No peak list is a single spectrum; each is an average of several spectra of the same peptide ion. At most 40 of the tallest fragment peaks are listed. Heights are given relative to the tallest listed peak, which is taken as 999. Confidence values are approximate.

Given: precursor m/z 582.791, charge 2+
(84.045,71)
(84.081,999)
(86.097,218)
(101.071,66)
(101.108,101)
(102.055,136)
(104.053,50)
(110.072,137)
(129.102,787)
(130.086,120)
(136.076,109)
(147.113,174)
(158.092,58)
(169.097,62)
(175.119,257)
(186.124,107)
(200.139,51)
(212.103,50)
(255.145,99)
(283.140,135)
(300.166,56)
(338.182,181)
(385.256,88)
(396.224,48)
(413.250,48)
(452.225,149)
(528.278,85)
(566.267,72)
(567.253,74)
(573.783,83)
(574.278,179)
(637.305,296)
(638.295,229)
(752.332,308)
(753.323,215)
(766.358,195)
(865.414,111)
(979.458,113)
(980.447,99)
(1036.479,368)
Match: KGNLDANNYR, 80%; or KGNIDANNYR, 20%
Peak annotations for the leading candidate: 84.08 (immonium K-NH3); 86.10 (immonium L/I); 101.11 (a1); 136.08 (immonium Y); 158.09 (y1-NH3); 169.10 (b2-NH3); 175.12 (y1); 186.12 (b2); 283.14 (b3-NH3); 300.17 (b3); 338.18 (y2); 385.26 (a4); 396.22 (b4-NH3); 413.25 (b4); 452.23 (y3); 528.28 (b5); 566.27 (y4); 573.78 (prec-H2O++); 574.28 (prec-NH3++); 637.31 (y5); 752.33 (y6); 753.32 (y6 isotope); 865.41 (y7); 979.46 (y8); 980.45 (y8 isotope); 1036.48 (y9)

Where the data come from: Material from Escherichia coli was analysed. Fragmented using HCD.